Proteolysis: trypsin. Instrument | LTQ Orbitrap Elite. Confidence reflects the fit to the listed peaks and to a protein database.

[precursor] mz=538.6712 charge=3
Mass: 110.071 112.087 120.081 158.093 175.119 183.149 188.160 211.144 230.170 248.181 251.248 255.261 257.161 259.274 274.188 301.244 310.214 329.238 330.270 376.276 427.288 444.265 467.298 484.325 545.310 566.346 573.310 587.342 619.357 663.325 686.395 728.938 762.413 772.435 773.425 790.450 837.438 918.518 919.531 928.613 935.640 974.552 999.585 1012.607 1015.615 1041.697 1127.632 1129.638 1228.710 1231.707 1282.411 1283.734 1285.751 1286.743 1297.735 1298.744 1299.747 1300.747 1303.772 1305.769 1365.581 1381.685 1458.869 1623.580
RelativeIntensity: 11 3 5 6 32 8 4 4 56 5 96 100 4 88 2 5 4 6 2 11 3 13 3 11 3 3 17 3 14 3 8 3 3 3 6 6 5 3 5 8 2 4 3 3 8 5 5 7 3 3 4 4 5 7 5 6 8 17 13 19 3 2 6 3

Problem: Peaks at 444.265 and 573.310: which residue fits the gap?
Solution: For a gap of 129.045, the match is glutamate (E), with residue mass 129.043.

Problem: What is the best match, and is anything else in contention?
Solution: [TMT6plex]-VDELSK[TMT6plex]PIVR
Conf.: 99%
Other possibilities: n/a

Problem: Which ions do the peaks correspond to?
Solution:
230.170	whole tag
175.119	y1
573.310	b3
444.265	b2
484.325	y4
686.395	b4
928.613	y6
329.238	b1
773.425	b5
158.093	y1-NH3
1041.697	y7
301.244	a1
257.161	y2-NH3
467.298	y4-NH3
112.087	imm(R-NH3)
545.310	a3
274.188	y2

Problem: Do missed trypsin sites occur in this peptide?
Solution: Count: 0.